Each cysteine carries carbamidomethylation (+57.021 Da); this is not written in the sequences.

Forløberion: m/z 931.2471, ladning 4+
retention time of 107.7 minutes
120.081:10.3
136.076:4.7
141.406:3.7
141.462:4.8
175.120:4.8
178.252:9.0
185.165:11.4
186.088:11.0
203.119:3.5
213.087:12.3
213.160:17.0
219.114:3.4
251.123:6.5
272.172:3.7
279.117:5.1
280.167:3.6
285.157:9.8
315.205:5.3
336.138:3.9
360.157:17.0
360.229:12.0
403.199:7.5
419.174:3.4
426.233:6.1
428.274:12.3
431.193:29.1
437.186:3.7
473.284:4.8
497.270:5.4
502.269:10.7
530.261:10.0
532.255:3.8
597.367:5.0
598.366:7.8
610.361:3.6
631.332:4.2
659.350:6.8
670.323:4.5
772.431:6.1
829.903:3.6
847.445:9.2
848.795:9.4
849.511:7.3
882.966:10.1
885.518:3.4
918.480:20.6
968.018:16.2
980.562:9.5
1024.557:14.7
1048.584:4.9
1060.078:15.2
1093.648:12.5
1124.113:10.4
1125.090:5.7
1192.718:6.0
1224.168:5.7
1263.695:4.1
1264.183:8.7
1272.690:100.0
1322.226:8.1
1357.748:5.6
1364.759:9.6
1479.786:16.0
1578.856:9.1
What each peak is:
y1 +R 175.12
y2 +P 272.17
y3 +R 428.27
y15^2 847.45
y16^2 +A 882.97
y17^2 +A 918.48
y18^2 +V 968.02
y19^2 +L 1024.56
y20^2 +A 1060.08
y21^2 +Q 1124.11
y23^2 +SL 1224.17
y24^2 +P 1272.69
y24^3 848.80
y25^2 +V 1322.23
y26^2 +A 1357.75
b2 +LV 213.16
b3 +F 360.23
y7-H2O^2 426.23
y24-H2O^2 1263.70
y24-NH3^2 1264.18
y28-H2O^2 1479.79
b6-H2O 631.33
a2 185.17
int PD 213.09
int FA 219.11
int FM-CO 251.12
int FM 279.12
int FMG 336.14
int PDF 360.16
int PDFA 431.19
int FMGT 437.19
int PSLQA 497.27
int PDFAV 530.26
int PSLQAL 610.36
imm(F) 120.08
Peptide call: LVFMGTPDFAVPSLQALVAAGHEFAAVITQPDRPR (prob. 0.90)
Mods: none
Calculated mass: 3720.9450 Da
Precursor mass error: +3.8 ppm
Matched intensity: 70%
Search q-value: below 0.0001
Observed mass: 3720.959 Da
Stretches of unproven order: L1-V2, M4-F9, S13-L14, G21-D32
Likely co-fragmented peptide: GQVVDGDVIMTILALYR/2 at m/z 932.00, with b2 186.09, b3 285.16, y8 980.56, y9 1093.65, y10 1192.72, y12 1364.76, y14 1578.86

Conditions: Organism(s): Moorella thermoacetica ATCC 39073. Experimental condition: strain: ATCC 39073. Digest: trypsin. The peptide ions were fragmented by HCD; the mass spectrometer was Orbitrap Fusion Lumos.